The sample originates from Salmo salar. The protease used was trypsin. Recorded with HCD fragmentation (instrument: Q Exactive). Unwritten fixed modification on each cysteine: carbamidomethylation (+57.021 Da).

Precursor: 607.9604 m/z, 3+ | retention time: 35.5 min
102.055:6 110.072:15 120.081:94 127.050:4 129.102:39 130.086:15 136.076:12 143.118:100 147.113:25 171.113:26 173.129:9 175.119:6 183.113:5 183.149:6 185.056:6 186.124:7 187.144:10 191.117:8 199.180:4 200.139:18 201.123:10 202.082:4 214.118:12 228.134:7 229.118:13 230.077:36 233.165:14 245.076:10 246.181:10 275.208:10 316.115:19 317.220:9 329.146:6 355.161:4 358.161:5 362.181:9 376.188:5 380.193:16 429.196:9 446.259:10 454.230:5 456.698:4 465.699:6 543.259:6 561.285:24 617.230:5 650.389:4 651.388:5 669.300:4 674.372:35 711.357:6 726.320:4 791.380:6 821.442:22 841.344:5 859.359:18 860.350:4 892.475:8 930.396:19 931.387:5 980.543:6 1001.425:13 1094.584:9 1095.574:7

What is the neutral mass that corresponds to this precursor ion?
Neutral mass: 1820.859 Da; formula: (m/z − 1.00728) × 3.

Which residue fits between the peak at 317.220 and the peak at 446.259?
The two peaks differ by 129.039; this matches glutamate (E), residue mass 129.043.

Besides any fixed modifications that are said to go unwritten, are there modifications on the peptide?
The answer is no.

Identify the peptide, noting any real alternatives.
ELHYSGGDAAFLDEAVK
Assignment confidence: 99%
Competing matches: -

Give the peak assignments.
- a1+, 102.055
- imm(H), 110.072
- imm(F), 120.081
- y1-H2O+, 129.102
- y1-NH3+, 130.086
- imm(Y), 136.076
- internal AV-CO, 143.118
- y1+, 147.113
- internal AV, 171.113
- internal LD-CO, 201.123
- internal SGG, 202.082
- internal LD, 229.118
- internal GGD, 230.077
- internal DE, 245.076
- y2+, 246.181
- internal DEA, 316.115
- y3+, 317.220
- internal LDE, 358.161
- b3-H2O+, 362.181
- internal FLD, 376.188
- b3+, 380.193
- internal LDEA, 429.196
- y4+, 446.259
- b9-H2O++, 456.698
- b9++, 465.699
- b4+, 543.259
- y5+, 561.285
- b6-H2O+, 669.300
- y6+, 674.372
- b7-H2O+, 726.320
- y7+, 821.442
- b8-H2O+, 841.344
- b8+, 859.359
- y8+, 892.475
- b9+, 930.396
- b10+, 1001.425

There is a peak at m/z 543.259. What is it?
m/z 543.259 is labelled b4+, which refers to the first 4 residues (ELHY), charge 1+.

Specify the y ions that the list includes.
y1, y2, y3, y4, y5, y6, y7 and y8.